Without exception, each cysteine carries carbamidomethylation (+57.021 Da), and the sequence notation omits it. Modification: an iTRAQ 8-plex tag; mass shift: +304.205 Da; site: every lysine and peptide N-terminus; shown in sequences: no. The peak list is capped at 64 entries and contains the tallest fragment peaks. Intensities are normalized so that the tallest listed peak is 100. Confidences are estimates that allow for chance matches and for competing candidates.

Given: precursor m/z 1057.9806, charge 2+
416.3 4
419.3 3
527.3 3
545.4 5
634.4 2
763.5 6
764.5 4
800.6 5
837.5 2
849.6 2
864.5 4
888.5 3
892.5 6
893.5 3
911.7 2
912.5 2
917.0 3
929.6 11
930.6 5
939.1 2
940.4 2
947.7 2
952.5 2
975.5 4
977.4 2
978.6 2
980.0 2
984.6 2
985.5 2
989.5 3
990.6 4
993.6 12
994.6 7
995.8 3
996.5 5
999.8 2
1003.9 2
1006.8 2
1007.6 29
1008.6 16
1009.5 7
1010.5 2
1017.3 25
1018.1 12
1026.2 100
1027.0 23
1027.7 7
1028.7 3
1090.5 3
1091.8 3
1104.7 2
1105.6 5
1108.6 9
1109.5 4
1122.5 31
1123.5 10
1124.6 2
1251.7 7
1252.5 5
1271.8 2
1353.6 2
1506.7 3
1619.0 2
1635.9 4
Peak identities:
993.6 → y8
1108.6 → y9 +D
419.3 → b1 +N
634.4 → b3 +TN
763.5 → b4 +E
892.5 → b5 +E
1007.6 → b6 +D
1122.5 → b7 +D
1251.7 → b8 +E
1506.7 → b10 +VR
1635.9 → b11 +E
975.5 → y8-H2O
1090.5 → y9-H2O
989.5 → b6-H2O
990.6 → b6-NH3
1105.6 → b7-NH3
893.5 → b5 13C
994.6 → y8 13C
1008.6 → b6 13C
1109.5 → y9 13C
1123.5 → b7 13C
1252.5 → b8 13C
Top hit: NTNEEDDEVREAM[+15.9949]SR
How sure: confident
Alternative assignments: n/a
Modified residues: oxidation on M13 | Formula: C75[13C]7H135N26[15N]O36S | Calculated monoisotopic mass: 2113.9489 Da | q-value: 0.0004 | Precursor neutral mass: 2113.947 Da | Stretches of unproven order: T2-N3, V9-R10, A12-R15

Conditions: Species of origin: Rattus rattus. Conditions of this sample: material: INS-1E insulinoma cells; strain: INS-1E. The digest was prepared with trypsin. Mass spectrometer LTQ Orbitrap Velos, fragmentation CID. Fragment masses are of low resolution, good to about 0.5 m/z.